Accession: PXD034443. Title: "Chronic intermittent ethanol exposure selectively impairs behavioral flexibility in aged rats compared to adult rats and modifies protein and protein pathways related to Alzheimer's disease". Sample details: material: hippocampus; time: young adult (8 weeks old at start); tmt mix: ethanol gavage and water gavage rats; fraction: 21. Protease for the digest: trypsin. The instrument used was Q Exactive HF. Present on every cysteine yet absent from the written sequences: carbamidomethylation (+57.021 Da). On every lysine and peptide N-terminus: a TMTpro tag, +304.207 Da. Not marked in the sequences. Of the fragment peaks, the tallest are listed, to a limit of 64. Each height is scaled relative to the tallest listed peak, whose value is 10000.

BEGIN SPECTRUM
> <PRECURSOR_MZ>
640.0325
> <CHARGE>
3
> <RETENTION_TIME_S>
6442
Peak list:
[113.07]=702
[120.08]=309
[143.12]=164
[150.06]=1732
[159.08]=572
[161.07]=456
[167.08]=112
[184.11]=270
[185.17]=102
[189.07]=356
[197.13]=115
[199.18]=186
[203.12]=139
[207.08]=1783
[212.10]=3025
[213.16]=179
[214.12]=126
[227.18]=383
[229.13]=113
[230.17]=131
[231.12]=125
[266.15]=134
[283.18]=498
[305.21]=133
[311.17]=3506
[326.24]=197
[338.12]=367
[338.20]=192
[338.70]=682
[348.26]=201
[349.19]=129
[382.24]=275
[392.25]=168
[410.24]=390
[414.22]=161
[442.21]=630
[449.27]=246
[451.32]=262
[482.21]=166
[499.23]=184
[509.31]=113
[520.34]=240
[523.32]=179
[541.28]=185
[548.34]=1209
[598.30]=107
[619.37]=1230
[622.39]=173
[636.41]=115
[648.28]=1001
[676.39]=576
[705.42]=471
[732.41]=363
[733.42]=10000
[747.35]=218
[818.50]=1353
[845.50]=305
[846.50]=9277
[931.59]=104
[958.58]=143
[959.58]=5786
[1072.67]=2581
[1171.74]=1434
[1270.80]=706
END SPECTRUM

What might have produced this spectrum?
* SGVAGGILLVVPNVMGM | 99%

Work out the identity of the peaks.
150.06: y1+; 184.11: internal PN-CO; 185.17: internal LV-CO; 189.07: y2-H2O+; 197.13: internal VP; 199.18: internal IL-CO; 203.12: internal VM-CO; 207.08: y2+; 212.10: internal PN; 213.16: internal LV; 214.12: internal NV; 227.18: internal IL; 231.12: internal VM; 305.21: intact tag; 311.17: internal VPN; 326.24: internal LLV; 338.12: y3+; 392.25: b1+; 410.24: internal VVPN; 442.21: internal PNVM; 449.27: b2+; 499.23: internal PNVMG; 520.34: a3+; 548.34: b3+; 619.37: b4+; 648.28: y6+; 676.39: b5+; 705.42: a6+; 733.42: b6+; 747.35: y7+; 818.50: a7+; 846.50: b7+; 931.59: a8+; 959.58: b8+; 1072.67: b9+; 1171.74: b10+; 1270.80: b11+